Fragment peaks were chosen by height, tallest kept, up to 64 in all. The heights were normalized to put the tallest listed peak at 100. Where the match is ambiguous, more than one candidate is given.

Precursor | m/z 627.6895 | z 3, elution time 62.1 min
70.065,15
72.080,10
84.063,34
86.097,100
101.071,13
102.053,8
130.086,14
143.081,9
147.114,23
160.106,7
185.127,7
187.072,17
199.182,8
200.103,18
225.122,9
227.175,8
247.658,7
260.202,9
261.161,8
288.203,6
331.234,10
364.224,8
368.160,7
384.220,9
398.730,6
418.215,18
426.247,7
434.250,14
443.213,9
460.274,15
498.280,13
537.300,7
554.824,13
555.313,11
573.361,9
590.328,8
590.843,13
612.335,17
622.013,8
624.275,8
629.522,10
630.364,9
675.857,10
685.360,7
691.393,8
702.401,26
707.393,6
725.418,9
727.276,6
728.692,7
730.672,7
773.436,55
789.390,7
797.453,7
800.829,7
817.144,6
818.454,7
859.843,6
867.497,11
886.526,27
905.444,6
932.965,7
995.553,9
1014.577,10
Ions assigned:
| m/z | ion |
|---|---|
| 86.10 | imm L/I |
| 101.07 | imm Q |
| 130.09 | y1-NH3 |
| 143.08 | int. AA |
| 147.11 | y1 |
| 185.13 | int. LA |
| 199.18 | a2 |
| 200.10 | int. AQ |
| 227.18 | b2 |
| 331.23 | y3 |
| 443.21 | int. AELE |
| 460.27 | y4 |
| 573.36 | y5 |
| 612.34 | b5 |
| 622.01 | parent-NH3^3 |
| 702.40 | y6 |
| 725.42 | b6 |
| 773.44 | y7 |
| 867.50 | b8 |
| 886.53 | y8 |
| 995.55 | b9 |
| 1014.58 | y9 |
Peptide candidates: {"LLEQQLAAQLAELEALK": "secure, 99%"}
Mods: none
Precursor error: -8.1 ppm
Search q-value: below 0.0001
Protein match: Transcriptional regulator (PP_0017, Q88RW2)
Protein positions: 9-25
Neutral mass: 1880.047 Da
Residues whose order the peaks leave open: E3-Q5, A15-L16

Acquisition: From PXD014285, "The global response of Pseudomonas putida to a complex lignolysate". Sample organism: Pseudomonas putida KT2440. Pseudomonas putida KT2440 was grown on a lignin-derived liquor from sorghum biomass (BCD liquor) and on a model aromatic compound to compare global protein responses. Proteomics of cell pellets was compared across culture conditions and growth times. Recorded for this sample: strain: KT2440; material: cell pellet; time: 10 hours. Cleaved with trypsin. Run on 6550 iFunnel Q-TOF LC/MS.